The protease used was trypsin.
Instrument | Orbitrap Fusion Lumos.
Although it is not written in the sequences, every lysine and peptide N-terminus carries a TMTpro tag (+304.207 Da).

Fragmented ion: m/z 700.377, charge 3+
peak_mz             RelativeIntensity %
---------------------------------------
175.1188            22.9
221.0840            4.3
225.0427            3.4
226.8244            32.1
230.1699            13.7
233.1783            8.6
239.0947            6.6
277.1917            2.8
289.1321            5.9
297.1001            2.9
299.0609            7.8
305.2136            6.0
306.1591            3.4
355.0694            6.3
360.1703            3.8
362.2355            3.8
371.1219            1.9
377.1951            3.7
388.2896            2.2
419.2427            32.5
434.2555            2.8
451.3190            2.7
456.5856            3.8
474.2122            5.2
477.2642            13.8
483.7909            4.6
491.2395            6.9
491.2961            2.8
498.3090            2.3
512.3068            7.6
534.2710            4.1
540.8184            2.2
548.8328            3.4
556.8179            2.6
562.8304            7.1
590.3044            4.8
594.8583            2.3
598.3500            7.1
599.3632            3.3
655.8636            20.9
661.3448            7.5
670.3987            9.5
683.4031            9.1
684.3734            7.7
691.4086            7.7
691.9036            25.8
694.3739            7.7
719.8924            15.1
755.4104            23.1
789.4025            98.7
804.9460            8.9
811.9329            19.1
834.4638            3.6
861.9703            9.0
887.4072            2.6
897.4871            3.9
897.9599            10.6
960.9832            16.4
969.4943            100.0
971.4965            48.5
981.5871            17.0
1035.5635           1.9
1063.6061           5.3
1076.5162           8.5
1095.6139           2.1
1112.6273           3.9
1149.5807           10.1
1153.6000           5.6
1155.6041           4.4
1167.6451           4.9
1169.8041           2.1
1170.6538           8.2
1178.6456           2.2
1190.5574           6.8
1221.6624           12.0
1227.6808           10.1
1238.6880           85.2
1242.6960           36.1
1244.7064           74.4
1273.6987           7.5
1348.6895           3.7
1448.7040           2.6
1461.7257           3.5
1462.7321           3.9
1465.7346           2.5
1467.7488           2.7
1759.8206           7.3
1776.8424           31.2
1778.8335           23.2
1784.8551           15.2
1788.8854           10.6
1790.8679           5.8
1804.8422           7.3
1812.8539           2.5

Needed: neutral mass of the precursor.
Neutral mass = 3 × (m/z − 1.00728) = 2098.109 Da.

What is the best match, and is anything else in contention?
GDKNTADGAAVNAMR, 99%

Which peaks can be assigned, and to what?
789.4025 = y8, 755.4104 = b10^2, 175.1188 = y1, 655.8636 = b7^2, 811.9329 = y13^2, 719.8924 = b9^2, 477.2642 = b2, 861.9703 = b12^2, 804.9460 = b11^2, 1076.5162 = y11, 694.3739 = parent-H2O^3, 684.3734 = b8^2, 512.3068 = b4^2, 661.3448 = y6, 598.3500 = b6^2, 562.8304 = b5^2, 491.2395 = y4, 1190.5574 = y12, 305.2136 = whole tag, 289.1321 = y2-NH3, 474.2122 = y4-NH3, 590.3044 = y5, 897.4871 = b13^2, 360.1703 = y3-NH3, 362.2355 = b1, 377.1951 = y3, 306.1591 = y2, 887.4072 = y9-NH3